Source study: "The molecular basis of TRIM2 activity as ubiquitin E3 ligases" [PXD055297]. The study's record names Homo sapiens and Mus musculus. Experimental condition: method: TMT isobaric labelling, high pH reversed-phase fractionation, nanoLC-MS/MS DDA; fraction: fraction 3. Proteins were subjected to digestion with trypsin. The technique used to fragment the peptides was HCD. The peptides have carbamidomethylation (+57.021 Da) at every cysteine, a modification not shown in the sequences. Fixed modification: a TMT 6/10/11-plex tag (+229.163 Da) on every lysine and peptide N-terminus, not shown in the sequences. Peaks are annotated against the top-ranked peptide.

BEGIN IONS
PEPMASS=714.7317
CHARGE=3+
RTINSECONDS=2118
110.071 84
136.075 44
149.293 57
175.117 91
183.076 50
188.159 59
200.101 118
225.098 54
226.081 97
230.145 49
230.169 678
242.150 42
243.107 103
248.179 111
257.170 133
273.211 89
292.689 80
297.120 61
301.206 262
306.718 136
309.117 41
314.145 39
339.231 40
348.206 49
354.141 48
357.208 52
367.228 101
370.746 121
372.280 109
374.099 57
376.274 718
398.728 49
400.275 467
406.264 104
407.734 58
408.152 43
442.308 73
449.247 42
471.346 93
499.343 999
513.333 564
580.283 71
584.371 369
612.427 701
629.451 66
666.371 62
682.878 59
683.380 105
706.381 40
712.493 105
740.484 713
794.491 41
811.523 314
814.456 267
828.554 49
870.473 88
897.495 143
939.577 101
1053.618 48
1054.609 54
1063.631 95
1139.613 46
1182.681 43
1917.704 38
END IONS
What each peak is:
ion	m/z
y1+	376.27
y2+	513.33
y2++	257.17
y3+	584.37
y3++	292.69
y4++	357.21
y5+	814.46
y5++	407.73
b1+	301.21
b2+	400.28
b3+	499.34
b4+	612.43
b5+	740.48
b6+	811.52
b7+	939.58
b8+	1053.62
y4-H2O++	348.21
y5-H2O++	398.73
y6-CH4SO+	897.50
b6-NH3+	794.49
a1+	273.21
a2+	372.28
a3+	471.35
a5+	712.49
internal QA	200.10
internal LQ	242.15
internal QN	243.11
internal AQN	314.15
imm H	110.07
whole tag	230.17
ID: AVVLQAQNQM(+15.99)TEAHK
Estimated probability: 99%
Chemical formula: C86[13C]8H158N24[15N]2O28S
Monoisotopic mass: 2141.1669 Da
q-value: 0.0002
Protein: Anaphase-promoting complex subunit 5 (Anapc5, Q8BTZ4)
Protein positions: 533-547
Organism: Mus musculus
Residues whose order the peaks leave open: Q9-M10